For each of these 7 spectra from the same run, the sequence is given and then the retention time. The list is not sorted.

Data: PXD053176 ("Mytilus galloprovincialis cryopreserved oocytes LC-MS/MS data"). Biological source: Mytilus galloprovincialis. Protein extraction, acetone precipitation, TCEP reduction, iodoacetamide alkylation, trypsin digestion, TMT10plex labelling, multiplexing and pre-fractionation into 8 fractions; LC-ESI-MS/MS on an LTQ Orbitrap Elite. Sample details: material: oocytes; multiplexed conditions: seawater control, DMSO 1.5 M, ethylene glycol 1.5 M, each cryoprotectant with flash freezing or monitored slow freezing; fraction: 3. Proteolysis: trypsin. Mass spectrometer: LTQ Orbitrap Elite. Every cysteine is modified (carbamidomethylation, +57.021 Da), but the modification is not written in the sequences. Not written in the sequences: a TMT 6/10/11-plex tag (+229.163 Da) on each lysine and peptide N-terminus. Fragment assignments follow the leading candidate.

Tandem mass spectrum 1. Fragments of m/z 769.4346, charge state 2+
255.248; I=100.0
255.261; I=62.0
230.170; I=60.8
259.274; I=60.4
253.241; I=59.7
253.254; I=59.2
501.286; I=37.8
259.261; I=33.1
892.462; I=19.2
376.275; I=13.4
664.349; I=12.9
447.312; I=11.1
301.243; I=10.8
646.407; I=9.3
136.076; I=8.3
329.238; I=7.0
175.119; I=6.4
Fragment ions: 136.076 (Y immonium); 230.170 (intact tag); 301.243 (a1); 329.238 (b1); 376.275 (y1); 447.312 (y2); 501.286 (b3); 646.407 (y4); 664.349 (b4); 892.462 (b6)
Sequence: VGDYIDAQAK
Certainty: 0.99
Not ruled out: none
RT (min): 104.5

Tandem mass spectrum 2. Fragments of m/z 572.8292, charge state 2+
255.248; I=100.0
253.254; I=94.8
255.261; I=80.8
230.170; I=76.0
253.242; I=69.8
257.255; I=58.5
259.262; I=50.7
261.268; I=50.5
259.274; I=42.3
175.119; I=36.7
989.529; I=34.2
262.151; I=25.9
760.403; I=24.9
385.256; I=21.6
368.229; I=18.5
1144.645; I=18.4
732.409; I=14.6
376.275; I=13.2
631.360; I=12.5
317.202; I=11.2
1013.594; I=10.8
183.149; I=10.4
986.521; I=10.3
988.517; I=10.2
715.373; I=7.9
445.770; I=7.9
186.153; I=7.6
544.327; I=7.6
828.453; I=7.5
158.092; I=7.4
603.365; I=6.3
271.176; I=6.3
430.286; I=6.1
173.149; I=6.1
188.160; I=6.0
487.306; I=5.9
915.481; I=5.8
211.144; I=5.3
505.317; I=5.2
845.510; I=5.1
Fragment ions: 158.092 (y1-NH3); 175.119 (y1); 230.170 (intact tag); 271.176 (y2-NH3); 317.202 (b1); 368.229 (y3-NH3); 385.256 (y3); 430.286 (b2); 487.306 (b3); 544.327 (b4); 603.365 (a5); 631.360 (b5); 715.373 (y7); 732.409 (a6); 760.403 (b6); 828.453 (y8); 1144.645 (precursor)
Sequence: SLGGSEPLR
Certainty: 0.99
Not ruled out: none
RT (min): 72.7

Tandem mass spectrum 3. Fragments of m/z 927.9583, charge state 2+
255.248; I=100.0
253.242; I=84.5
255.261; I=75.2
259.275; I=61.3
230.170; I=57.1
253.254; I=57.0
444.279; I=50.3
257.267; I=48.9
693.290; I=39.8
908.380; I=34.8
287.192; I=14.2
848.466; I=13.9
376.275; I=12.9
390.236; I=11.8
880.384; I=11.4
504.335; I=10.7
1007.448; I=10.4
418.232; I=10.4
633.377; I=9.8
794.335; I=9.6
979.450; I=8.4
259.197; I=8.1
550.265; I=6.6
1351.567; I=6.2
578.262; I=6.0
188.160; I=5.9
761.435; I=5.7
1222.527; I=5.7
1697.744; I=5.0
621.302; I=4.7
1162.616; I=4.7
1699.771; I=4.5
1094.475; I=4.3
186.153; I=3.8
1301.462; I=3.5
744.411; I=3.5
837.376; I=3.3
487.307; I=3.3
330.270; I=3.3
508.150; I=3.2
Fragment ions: 230.170 (intact tag); 259.197 (a1); 287.192 (b1); 376.275 (y1); 390.236 (a2); 418.232 (b2); 487.307 (y2-NH3); 504.335 (y2); 508.150 (internal MCDT); 550.265 (a3); 578.262 (b3); 633.377 (y3); 693.290 (b4); 744.411 (y4-NH3); 761.435 (y4); 794.335 (b5); 848.466 (y5); 880.384 (a6); 908.380 (b6); 979.450 (a7); 1007.448 (b7); 1094.475 (b8); 1162.616 (y8); 1222.527 (b9)
Sequence: GMCDTNVSQEQK
Certainty: 0.99
Not ruled out: none
RT (min): 71.2

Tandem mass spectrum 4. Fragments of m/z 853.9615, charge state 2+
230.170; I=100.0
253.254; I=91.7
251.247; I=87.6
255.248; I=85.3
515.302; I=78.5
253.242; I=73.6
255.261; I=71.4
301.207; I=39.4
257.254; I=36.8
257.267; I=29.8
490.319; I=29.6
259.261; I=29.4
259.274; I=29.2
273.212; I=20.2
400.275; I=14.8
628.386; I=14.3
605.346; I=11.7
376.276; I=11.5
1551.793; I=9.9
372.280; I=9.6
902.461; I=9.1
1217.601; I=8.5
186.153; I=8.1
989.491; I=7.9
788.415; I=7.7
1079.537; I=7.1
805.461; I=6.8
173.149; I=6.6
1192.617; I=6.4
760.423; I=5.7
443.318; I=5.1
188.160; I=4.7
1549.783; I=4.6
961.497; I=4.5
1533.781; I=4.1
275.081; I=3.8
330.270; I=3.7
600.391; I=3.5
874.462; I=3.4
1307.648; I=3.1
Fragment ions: 230.170 (intact tag); 273.212 (a1); 301.207 (b1); 372.280 (a2); 376.276 (y1); 400.275 (b2); 490.319 (y2); 515.302 (b3); 600.391 (a4); 605.346 (y3); 628.386 (b4); 760.423 (a5); 788.415 (b5); 805.461 (y5); 874.462 (a6); 902.461 (b6); 961.497 (a7); 989.491 (b7); 1079.537 (y7); 1192.617 (y8); 1217.601 (b9); 1307.648 (y9)
Sequence: AVDICNSLDNK
Certainty: 0.99
Not ruled out: none
RT (min): 107.2

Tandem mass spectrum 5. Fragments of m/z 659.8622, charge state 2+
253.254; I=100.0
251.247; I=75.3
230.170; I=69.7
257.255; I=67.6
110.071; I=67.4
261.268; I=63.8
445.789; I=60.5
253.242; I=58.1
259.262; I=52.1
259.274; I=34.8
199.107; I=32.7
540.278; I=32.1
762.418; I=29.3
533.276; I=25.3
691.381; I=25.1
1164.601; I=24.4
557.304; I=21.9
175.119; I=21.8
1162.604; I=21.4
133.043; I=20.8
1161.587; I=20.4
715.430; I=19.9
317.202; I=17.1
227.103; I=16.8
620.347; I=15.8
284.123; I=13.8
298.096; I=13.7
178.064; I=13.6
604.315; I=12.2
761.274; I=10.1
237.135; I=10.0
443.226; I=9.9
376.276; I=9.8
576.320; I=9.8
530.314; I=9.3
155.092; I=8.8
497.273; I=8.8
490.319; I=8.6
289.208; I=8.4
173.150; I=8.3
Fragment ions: 175.119 (y1); 230.170 (intact tag); 289.208 (a1); 317.202 (b1); 443.226 (y4-NH3); 540.278 (y5-NH3); 557.304 (y5); 620.347 (b4); 691.381 (b5); 762.418 (b6)
Sequence: STTTAAPPSTR
Certainty: 0.99
Not ruled out: none
RT (min): 44.9

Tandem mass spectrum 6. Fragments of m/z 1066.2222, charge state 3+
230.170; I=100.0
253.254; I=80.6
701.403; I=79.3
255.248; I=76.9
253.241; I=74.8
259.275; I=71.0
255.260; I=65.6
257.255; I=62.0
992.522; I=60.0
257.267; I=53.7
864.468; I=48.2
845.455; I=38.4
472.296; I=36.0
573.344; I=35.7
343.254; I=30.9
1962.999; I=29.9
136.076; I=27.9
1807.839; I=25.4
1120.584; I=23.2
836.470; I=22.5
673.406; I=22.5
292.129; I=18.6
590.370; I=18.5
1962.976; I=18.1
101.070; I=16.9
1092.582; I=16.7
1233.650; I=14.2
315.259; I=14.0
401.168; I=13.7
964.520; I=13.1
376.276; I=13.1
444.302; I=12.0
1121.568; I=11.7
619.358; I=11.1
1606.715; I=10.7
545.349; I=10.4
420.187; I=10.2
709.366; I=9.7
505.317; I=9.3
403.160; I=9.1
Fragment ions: 101.070 (Q immonium); 136.076 (Y immonium); 230.170 (intact tag); 315.259 (a1); 343.254 (b1); 376.276 (y1); 401.168 (internal PSSE); 420.187 (internal QYQ); 444.302 (a2); 472.296 (b2); 505.317 (y2); 545.349 (a3); 573.344 (b3); 619.358 (y3); 673.406 (a4); 701.403 (b4); 836.470 (a5); 845.455 (y5); 864.468 (b5); 992.522 (b6); 1092.582 (a7); 1120.584 (b7)
Sequence: LETQYQQLPSSEITFSNRPENEK
Certainty: 0.99
Not ruled out: none
RT (min): 148.6

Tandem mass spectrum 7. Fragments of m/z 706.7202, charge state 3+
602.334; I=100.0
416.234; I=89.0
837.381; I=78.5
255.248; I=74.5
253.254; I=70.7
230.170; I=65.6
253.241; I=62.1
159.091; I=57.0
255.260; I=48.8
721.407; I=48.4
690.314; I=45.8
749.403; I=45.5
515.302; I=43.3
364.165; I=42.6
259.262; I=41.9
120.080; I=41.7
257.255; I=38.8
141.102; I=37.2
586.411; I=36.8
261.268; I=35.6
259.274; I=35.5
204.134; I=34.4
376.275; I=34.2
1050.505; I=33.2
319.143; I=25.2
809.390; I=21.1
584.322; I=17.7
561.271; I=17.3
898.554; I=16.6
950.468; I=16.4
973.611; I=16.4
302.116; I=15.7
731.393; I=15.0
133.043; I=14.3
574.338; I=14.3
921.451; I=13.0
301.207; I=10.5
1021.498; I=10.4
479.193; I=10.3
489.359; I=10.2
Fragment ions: 120.080 (F immonium); 230.170 (intact tag); 376.275 (y1); 489.359 (y2); 561.271 (b3); 586.411 (y3); 690.314 (b4); 809.390 (a5); 837.381 (b5); 898.554 (y6); 950.468 (b6); 1021.498 (b7)
Sequence: ESDEFIAAQPNTPIK
Certainty: 0.99
Not ruled out: none
RT (min): 116.0